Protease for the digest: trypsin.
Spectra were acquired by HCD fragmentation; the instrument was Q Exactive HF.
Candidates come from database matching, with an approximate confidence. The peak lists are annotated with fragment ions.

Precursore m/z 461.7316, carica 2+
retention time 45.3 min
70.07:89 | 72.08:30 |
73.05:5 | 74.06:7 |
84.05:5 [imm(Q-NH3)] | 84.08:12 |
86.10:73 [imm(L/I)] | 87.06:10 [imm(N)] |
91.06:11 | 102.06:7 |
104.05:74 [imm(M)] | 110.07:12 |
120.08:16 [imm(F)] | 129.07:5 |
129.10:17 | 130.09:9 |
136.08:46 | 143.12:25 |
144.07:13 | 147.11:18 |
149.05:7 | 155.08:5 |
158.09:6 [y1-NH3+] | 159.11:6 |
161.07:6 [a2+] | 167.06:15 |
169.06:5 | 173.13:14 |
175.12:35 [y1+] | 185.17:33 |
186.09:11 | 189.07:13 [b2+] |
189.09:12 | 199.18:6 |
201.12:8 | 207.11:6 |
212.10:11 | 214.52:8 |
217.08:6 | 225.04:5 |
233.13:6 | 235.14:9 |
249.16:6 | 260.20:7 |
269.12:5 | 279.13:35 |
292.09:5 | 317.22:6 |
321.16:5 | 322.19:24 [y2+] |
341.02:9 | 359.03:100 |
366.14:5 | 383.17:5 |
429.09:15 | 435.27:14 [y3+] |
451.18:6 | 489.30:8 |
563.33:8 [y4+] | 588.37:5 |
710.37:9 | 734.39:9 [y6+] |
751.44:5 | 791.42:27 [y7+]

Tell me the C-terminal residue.
Arginine (R).

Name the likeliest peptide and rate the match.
{"MGGNQLFR": "99%"}

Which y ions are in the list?
y1, y2, y3, y4, y6 and y7.